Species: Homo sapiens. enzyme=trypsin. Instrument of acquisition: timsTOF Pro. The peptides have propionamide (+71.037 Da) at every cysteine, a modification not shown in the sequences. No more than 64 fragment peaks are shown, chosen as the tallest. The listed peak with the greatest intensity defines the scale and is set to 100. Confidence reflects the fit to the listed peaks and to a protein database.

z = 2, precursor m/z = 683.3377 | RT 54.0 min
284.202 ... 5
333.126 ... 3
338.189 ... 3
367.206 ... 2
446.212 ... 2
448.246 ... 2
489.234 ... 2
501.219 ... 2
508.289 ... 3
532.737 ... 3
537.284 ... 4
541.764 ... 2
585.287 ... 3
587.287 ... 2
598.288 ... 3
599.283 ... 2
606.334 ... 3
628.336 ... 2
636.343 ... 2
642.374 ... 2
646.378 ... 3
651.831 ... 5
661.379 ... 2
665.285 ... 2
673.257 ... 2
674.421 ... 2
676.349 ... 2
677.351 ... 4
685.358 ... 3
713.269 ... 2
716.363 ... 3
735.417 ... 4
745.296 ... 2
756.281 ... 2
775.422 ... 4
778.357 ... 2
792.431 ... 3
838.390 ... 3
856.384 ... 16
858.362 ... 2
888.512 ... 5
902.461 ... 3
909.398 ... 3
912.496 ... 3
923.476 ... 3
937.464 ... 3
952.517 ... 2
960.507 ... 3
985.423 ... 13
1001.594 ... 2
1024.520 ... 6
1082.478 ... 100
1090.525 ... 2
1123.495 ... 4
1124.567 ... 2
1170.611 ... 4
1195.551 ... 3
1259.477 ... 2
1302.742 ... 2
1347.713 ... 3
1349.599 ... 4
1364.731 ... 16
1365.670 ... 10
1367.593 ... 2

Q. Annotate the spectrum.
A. b3+ (284.202), y2+ (338.189), y4+ (508.289), y8-H2O++ (532.737), y9++ (598.288), y6+ (856.384), y7+ (985.423), y8+ (1082.478), y9+ (1195.551), precursor+ (1365.670)

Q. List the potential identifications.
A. GLIPECCAVYR (prob. 99%)

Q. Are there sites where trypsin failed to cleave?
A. None present.

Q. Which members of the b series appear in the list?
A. b3.

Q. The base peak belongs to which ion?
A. Peak at m/z 1082.478, assigned y8+: the last 8 residues (PECCAVYR), charge 1+.

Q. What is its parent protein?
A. Serine/threonine-protein kinase B-raf (BRAF, P15056), residues 189 to 199.